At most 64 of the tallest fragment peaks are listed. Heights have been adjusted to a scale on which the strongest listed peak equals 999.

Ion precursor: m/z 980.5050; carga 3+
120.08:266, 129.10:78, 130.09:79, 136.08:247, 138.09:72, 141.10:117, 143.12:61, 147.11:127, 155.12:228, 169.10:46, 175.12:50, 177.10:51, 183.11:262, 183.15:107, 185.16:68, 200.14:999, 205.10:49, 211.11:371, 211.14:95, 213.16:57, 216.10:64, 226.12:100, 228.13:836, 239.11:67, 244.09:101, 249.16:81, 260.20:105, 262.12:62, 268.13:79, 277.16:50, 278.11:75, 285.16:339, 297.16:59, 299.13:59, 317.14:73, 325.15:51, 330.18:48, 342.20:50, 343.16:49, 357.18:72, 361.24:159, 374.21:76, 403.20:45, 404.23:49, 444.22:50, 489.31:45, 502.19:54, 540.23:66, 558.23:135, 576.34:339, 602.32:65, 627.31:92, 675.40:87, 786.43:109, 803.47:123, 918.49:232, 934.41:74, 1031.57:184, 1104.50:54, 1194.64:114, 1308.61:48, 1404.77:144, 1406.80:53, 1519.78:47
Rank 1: NLGFGIYNVHTGFDPLYIDQVSQTLK (secure)
Modifications: none
Calculated mass: 2938.4865 Da
Precursor error: +2.3 ppm
Explained intensity: 75%
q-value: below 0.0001
Protein match: Exoribonuclease 2 (rnb, B4EW02)
Protein positions: 411-436
Precursor neutral mass: 2938.493 Da
Order not fixed by the main ion series: N1-L2, F4-D14, P15-L16
Fragment assignments:
120.08:266 [immonium F], 129.10:78 [y1-H2O], 130.09:79 [y1-NH3], 136.08:247 [immonium Y], 138.09:72 [none], 141.10:117 [none], 143.12:61 [none], 147.11:127 [y1], 155.12:228 [none], 169.10:46 [none], 175.12:50 [none], 177.10:51 [internal GF-CO], 183.11:262 [none], 183.15:107 [internal PL-CO], 185.16:68 [none], 200.14:999 [a2], 205.10:49 [internal GF], 211.11:371 [b2-NH3], 211.14:95 [internal PL], 213.16:57 [none], 216.10:64 [internal SQ], 226.12:100 [none], 228.13:836 [b2], 239.11:67 [internal HT], 244.09:101 [internal DQ], 249.16:81 [internal IY-CO], 260.20:105 [y2], 262.12:62 [internal GFG], 268.13:79 [b3-NH3], 277.16:50 [internal IY], 278.11:75 [internal YN], 285.16:339 [b3], 297.16:59 [none], 299.13:59 [internal SQT-H2O], 317.14:73 [internal SQT], 325.15:51 [none], 330.18:48 [none], 342.20:50 [none], 343.16:49 [internal DQV], 357.18:72 [internal IDQ], 361.24:159 [y3], 374.21:76 [internal PLY], 403.20:45 [none], 404.23:49 [none], 444.22:50 [none], 489.31:45 [y4], 502.19:54 [none], 540.23:66 [none], 558.23:135 [none], 576.34:339 [y5], 602.32:65 [internal PLYID], 627.31:92 [none], 675.40:87 [y6], 786.43:109 [y7-NH3], 803.47:123 [y7], 918.49:232 [y8], 934.41:74 [none], 1031.57:184 [y9], 1104.50:54 [none], 1194.64:114 [y10], 1308.61:48 [none], 1404.77:144 [y12], 1406.80:53 [none], 1519.78:47 [none]

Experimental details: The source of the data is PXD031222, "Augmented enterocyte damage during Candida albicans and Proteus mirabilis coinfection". Organisms in this study: Candida albicans and Proteus mirabilis HI4320. Recorded for this sample: strain: HI4320; medium: KBM cell culture medium; treatment: none (unconditioned medium); time: 5 h. The digestion used trypsin. The spectra were recorded on Q Exactive HF.